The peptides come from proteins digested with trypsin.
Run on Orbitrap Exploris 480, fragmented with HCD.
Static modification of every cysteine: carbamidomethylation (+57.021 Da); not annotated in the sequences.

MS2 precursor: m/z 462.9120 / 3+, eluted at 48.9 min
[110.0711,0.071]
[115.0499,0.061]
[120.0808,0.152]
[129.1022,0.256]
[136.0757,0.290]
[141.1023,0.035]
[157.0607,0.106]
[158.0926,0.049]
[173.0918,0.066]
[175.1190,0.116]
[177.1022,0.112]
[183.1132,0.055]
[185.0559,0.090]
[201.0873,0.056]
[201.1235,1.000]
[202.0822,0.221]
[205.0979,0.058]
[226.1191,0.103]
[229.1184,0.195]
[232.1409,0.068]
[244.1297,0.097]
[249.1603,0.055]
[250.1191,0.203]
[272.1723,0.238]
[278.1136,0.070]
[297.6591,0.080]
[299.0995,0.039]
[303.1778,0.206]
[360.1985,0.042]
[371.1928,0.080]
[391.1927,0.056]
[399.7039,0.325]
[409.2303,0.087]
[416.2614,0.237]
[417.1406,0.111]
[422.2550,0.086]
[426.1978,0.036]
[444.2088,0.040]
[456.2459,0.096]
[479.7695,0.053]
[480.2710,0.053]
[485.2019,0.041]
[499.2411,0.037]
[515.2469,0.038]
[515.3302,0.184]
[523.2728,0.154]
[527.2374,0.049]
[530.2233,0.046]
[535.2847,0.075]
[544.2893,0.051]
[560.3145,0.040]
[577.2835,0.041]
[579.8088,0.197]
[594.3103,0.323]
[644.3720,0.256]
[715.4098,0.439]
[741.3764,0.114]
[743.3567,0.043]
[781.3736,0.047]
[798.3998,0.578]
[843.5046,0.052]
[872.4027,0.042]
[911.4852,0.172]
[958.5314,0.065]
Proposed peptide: DLAEDKAEVIAGR - very high
Mods: none
Formula: C58H99N17O22
Theoretical neutral mass: 1385.7151 Da
Explained intensity: 41%
Bonds covered: 11 of 12
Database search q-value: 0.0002
Interpreted peaks:
[110.0711,0.071] [?]
[115.0499,0.061] [?]
[120.0808,0.152] [?]
[129.1022,0.256] [?]
[136.0757,0.290] [?]
[141.1023,0.035] [?]
[157.0607,0.106] [?]
[158.0926,0.049] [y(1)-NH3]
[173.0918,0.066] [?]
[175.1190,0.116] [y(1)]
[177.1022,0.112] [?]
[183.1132,0.055] [?]
[185.0559,0.090] [?]
[201.0873,0.056] [?]
[201.1235,1.000] [a(2)]
[202.0822,0.221] [?]
[205.0979,0.058] [?]
[226.1191,0.103] [?]
[229.1184,0.195] [b(2)]
[232.1409,0.068] [y(2)]
[244.1297,0.097] [?]
[249.1603,0.055] [?]
[250.1191,0.203] [?]
[272.1723,0.238] [?]
[278.1136,0.070] [?]
[297.6591,0.080] [?]
[299.0995,0.039] [?]
[303.1778,0.206] [y(3)]
[360.1985,0.042] [?]
[371.1928,0.080] [?]
[391.1927,0.056] [?]
[399.7039,0.325] [?]
[409.2303,0.087] [?]
[416.2614,0.237] [y(4)]
[417.1406,0.111] [?]
[422.2550,0.086] [y(8)^2+]
[426.1978,0.036] [?]
[444.2088,0.040] [internal-AEDK]
[456.2459,0.096] [?]
[479.7695,0.053] [y(9)^2+]
[480.2710,0.053] [y(9)^2+ isotope]
[485.2019,0.041] [?]
[499.2411,0.037] [?]
[515.2469,0.038] [?]
[515.3302,0.184] [y(5)]
[523.2728,0.154] [?]
[527.2374,0.049] [?]
[530.2233,0.046] [?]
[535.2847,0.075] [y(10)-H2O^2+]
[544.2893,0.051] [y(10)^2+]
[560.3145,0.040] [?]
[577.2835,0.041] [?]
[579.8088,0.197] [y(11)^2+]
[594.3103,0.323] [?]
[644.3720,0.256] [y(6)]
[715.4098,0.439] [y(7)]
[741.3764,0.114] [?]
[743.3567,0.043] [b(7)]
[781.3736,0.047] [?]
[798.3998,0.578] [?]
[843.5046,0.052] [y(8)]
[872.4027,0.042] [b(8)]
[911.4852,0.172] [?]
[958.5314,0.065] [y(9)]